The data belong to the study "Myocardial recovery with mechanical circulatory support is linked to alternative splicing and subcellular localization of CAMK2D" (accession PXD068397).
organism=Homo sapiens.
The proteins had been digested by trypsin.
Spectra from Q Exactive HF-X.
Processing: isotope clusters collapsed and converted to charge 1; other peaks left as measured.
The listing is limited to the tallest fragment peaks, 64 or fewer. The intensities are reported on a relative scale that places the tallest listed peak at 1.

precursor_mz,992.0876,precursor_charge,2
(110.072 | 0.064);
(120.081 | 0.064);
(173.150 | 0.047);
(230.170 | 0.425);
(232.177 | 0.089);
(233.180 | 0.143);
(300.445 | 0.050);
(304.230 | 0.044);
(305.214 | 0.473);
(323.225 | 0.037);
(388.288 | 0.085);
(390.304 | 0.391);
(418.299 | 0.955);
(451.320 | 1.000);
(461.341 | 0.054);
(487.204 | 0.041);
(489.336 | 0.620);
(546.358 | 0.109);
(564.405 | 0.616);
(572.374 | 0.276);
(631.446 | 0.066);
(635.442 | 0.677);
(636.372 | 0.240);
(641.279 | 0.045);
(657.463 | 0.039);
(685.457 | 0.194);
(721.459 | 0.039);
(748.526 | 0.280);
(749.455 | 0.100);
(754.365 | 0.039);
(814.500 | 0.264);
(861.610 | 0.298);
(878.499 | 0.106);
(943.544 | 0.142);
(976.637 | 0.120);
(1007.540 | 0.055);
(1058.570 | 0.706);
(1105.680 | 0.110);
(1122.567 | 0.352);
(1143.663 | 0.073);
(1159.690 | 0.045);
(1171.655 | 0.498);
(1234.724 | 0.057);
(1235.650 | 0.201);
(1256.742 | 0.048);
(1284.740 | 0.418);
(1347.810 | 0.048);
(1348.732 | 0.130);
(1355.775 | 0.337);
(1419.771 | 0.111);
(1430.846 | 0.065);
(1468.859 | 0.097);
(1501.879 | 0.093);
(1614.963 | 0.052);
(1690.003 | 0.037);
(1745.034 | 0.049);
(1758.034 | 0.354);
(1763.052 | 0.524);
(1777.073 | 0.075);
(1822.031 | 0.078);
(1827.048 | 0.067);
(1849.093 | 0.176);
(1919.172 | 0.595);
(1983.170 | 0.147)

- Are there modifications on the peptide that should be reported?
  Yes. Mods: a TMTpro tag on the N-terminus, oxidation on M3 and a TMTpro tag on K12.

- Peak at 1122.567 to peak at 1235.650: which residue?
  The peaks are 113.083 apart, matching leucine or isoleucine (L/I) with residue mass 113.084.

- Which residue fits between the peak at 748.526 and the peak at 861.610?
  Between the peaks lies a gap of 113.084, matching leucine or isoleucine (L/I), for which the residue mass is 113.084.

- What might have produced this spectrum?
  (tmtpro)-LAM(ox)LEEDLLALK(tmtpro) [secure, 99%]

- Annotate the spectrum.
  {"451.320": "y1", "418.299": "b1", "1058.570": "b7-CH4SO", "635.442": "y3", "489.336": "b2", "564.405": "y2", "1171.655": "b8-CH4SO", "305.214": "cleaved tag", "1284.740": "b9-CH4SO", "390.304": "a1", "1122.567": "b7", "1355.775": "b10-CH4SO", "861.610": "y5", "748.526": "y4", "572.374": "b3-CH4SO", "814.500": "b5-CH4SO", "636.372": "b3", "1235.650": "b8", "685.457": "b4-CH4SO", "1983.170": "precursor", "943.544": "b6-CH4SO", "1348.732": "b9", "976.637": "y6", "1419.771": "b10", "1105.680": "y7", "878.499": "b5", "749.455": "b4", "1468.859": "b11-CH4SO", "1501.879": "y11-CH4SO", "1430.846": "y10-CH4SO", "1234.724": "y8", "1007.540": "b6", "461.341": "a2", "1347.810": "y9", "487.204": "internal LEED", "721.459": "a4"}

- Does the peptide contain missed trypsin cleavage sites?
  The peptide contains none.

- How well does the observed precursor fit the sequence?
  The m/z should be 992.0882 in theory, so the error is -0.6 ppm.